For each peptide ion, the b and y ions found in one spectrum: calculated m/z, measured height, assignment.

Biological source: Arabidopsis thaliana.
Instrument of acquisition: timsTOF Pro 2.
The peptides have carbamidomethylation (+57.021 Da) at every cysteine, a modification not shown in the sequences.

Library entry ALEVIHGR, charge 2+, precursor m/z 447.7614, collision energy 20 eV
232.140 831 y2
314.171 905 b3
369.199 804 y3
413.239 570 b4
482.283 778 y4
526.324 389 b5
581.352 798 y5
710.394 999 y6

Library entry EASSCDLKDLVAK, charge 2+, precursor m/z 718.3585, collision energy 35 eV
288.119 999 b3
317.218 952 y3
650.209 983 b6
673.424 826 y6
786.508 299 y7
891.388 417 b8
901.535 401 y8
1006.415 440 b9
1119.499 739 b10
1148.598 378 y10
1218.567 559 b11

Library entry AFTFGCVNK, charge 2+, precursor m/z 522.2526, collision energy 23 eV
261.156 463 y2
320.160 349 b3
577.276 552 y5
684.281 302 b6
724.345 390 y6
783.349 531 b7
825.392 999 y7
897.392 177 b8

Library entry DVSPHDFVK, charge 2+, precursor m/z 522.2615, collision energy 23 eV
302.135 494 b3
508.277 263 y4
645.336 537 y5
651.273 258 b6
742.388 999 y6
829.420 553 y7
928.489 473 y8

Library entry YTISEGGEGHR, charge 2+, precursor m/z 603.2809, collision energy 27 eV
378.202 601 b3
465.234 749 b4
612.285 211 y6
741.327 765 y7
828.359 999 y8
837.362 718 b8
941.444 421 y9

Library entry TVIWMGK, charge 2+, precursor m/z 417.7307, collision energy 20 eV
314.207 382 b3
335.175 245 y3
521.254 794 y4
634.338 999 y5
733.407 594 y6

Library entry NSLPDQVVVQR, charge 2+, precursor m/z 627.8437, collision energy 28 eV
202.082 666 b2
315.166 999 b3
402.246 905 y3
501.314 138 y4
600.383 767 y5
655.305 688 b6
728.441 927 y6
754.373 72 b7
843.468 413 y7
940.521 992 y8
1053.605 586 y9